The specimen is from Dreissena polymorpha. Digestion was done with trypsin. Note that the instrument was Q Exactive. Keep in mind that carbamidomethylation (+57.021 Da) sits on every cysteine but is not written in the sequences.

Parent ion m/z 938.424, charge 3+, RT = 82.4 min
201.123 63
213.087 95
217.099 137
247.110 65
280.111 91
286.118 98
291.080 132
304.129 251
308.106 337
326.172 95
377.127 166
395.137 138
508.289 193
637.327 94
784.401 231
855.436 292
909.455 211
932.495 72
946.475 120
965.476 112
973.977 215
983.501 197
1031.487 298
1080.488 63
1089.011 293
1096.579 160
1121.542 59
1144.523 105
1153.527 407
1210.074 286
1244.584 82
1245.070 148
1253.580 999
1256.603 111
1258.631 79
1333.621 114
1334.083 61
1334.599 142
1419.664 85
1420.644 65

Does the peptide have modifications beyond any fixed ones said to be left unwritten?
None.

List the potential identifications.
- FCSLEDDELREYCLQAFESFVR (confidence 99%)

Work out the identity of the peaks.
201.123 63 SL internal
213.087 95 n/a
217.099 137 n/a
247.110 65 n/a
280.111 91 a2
286.118 98 n/a
291.080 132 n/a
304.129 251 n/a
308.106 337 b2
326.172 95 n/a
377.127 166 b3-H2O
395.137 138 b3
508.289 193 y4
637.327 94 y5
784.401 231 y6
855.436 292 y7
909.455 211 y14²⁺
932.495 72 n/a
946.475 120 n/a
965.476 112 y8-H2O
973.977 215 y15²⁺
983.501 197 y8
1031.487 298 y16²⁺
1080.488 63 y17-NH3²⁺
1089.011 293 y17²⁺
1096.579 160 y9
1121.542 59 n/a
1144.523 105 y18-H2O²⁺
1153.527 407 y18²⁺
1210.074 286 y19²⁺
1244.584 82 y20-H2O²⁺
1245.070 148 y20-NH3²⁺
1253.580 999 y20²⁺
1256.603 111 y10
1258.631 79 n/a
1333.621 114 y21²⁺
1334.083 61 n/a
1334.599 142 n/a
1419.664 85 y11
1420.644 65 n/a

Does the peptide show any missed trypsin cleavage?
missed=1; after R10.

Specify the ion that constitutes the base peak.
That peak, m/z 1253.580, is y20²⁺: the last 20 residues (SLEDDELREYCLQAFESFVR), charge 2+.

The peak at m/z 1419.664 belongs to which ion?
m/z 1419.664 corresponds to y11, i.e. the last 11 residues (YCLQAFESFVR), charge 1+.